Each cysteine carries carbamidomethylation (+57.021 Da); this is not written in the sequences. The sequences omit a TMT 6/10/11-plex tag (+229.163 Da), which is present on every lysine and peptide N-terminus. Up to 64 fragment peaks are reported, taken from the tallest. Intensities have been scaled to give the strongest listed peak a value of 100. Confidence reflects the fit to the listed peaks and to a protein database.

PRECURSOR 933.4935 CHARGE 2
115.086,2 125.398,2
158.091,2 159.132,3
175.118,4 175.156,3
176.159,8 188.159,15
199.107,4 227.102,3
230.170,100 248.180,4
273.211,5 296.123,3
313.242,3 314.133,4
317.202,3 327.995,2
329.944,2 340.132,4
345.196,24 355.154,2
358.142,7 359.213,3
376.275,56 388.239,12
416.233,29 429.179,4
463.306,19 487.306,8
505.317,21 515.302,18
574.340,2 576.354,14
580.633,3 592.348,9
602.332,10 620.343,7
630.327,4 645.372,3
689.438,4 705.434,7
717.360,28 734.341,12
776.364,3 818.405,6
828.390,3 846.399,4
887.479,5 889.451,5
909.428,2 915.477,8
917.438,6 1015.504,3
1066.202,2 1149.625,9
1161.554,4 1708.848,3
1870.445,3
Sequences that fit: {"DAVSN[+0.9840]TTNQLESK": 0.99}
Elemental formula: C72[13C]8H134N18[15N]2O30 | Calculated monoisotopic mass: 1864.9784 Da | Intensity explained: 63% | Cleavages seen: 10 of 12 | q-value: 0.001 | Order not shown by the fragments: T7-Q9
Marked peaks: 230.170 cleaved tag, 376.275 y1, 416.233 b2, 717.360 b5, 345.196 b1, 463.306 y2, 515.302 b3, 388.239 a2, 602.332 b4, 1149.625 y8, 592.348 y3, 487.306 a3, 705.434 y4, 818.405 b6, 1161.554 b9, 317.202 a1, 574.340 y3-H2O

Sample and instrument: Organism of origin: Homo sapiens. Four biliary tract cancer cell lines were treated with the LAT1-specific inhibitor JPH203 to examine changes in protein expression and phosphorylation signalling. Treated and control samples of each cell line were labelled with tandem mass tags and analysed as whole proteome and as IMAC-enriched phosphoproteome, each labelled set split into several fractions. Recorded for this sample: strain: KKU-100; material: biliary tract cancer cells; extract: whole proteome. The digest was prepared with trypsin. The instrument in this experiment was Q Exactive.